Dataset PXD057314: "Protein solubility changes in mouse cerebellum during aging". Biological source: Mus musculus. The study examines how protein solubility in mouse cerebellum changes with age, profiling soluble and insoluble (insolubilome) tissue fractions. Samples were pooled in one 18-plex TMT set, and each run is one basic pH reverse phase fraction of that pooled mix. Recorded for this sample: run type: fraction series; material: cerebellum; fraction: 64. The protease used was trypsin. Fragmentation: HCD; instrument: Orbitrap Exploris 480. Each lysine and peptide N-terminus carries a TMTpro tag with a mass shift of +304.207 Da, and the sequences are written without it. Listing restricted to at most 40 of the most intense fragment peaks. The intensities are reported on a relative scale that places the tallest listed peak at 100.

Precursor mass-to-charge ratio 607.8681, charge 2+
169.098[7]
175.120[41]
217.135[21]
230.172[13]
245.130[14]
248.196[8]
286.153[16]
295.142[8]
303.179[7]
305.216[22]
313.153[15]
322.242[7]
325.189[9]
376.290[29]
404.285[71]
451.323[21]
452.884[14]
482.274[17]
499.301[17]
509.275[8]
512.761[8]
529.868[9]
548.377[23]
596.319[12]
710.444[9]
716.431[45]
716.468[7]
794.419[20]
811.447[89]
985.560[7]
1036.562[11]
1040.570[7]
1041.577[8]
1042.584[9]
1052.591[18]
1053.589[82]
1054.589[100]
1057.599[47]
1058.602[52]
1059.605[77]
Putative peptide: VPTNPVQR
Match probability: 0.98
Competing matches: -
Mods: only the fixed ones
Monoisotopic mass: 1213.7104 Da
Bonds covered: 4 of 7
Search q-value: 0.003
Protein match: Pseudouridylate synthase RPUSD4, mitochondrial (Rpusd4, Q9CWX4)
Species: Mus musculus
Measured neutral mass: 1213.722 Da
Order not shown by the fragments: P2-N4, P5-V6
Fragment ions:
mz,ion
175.120,y1
303.179,y2
499.301,y4
811.447,y7
404.285,b1
716.431,b4
286.153,y2-NH3
482.274,y4-NH3
596.319,y5-NH3
794.419,y7-NH3
376.290,a1
295.142,PTN-H2O internal
313.153,PTN internal
325.189,PVQ internal
509.275,PTNPV internal
305.216,cleaved tag